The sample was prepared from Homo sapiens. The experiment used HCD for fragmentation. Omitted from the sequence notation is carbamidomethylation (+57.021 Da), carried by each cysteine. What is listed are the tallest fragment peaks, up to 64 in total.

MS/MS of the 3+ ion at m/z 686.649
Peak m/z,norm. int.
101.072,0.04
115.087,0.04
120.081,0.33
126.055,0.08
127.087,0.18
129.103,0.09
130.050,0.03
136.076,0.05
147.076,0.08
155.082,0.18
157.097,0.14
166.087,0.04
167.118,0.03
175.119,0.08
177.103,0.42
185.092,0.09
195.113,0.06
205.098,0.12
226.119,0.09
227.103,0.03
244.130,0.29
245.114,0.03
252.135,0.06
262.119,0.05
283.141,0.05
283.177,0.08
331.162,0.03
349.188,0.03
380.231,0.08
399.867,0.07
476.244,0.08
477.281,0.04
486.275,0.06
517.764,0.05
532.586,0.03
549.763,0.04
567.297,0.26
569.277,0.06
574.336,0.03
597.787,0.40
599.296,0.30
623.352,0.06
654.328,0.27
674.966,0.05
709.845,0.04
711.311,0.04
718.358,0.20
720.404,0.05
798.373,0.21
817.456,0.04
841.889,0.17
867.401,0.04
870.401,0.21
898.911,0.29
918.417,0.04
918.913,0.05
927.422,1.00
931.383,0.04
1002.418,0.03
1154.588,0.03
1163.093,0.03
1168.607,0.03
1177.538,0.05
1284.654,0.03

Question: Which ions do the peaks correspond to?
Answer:
ion	m/z
immonium Q	101.072
immonium F	120.081
int GV-CO	129.103
int GV	157.097
y1	175.119
a2	177.103
b2	205.098
int GVS-H2O	226.119
int GVS	244.130
b3	262.119
y11++	569.277
y12++	597.787
y13++	654.328
y14-NH3++	709.845
y6	711.311
y14++	718.358
y15++	798.373
y16++	841.889
y8	867.401
y17++	870.401
y18++	898.911
y19-H2O++	918.417
y19-NH3++	918.913
y19++	927.422
y12-NH3	1177.538

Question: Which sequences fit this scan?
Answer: GFGGGSCQLGGGRGVSTCSTR
Assignment confidence: 99%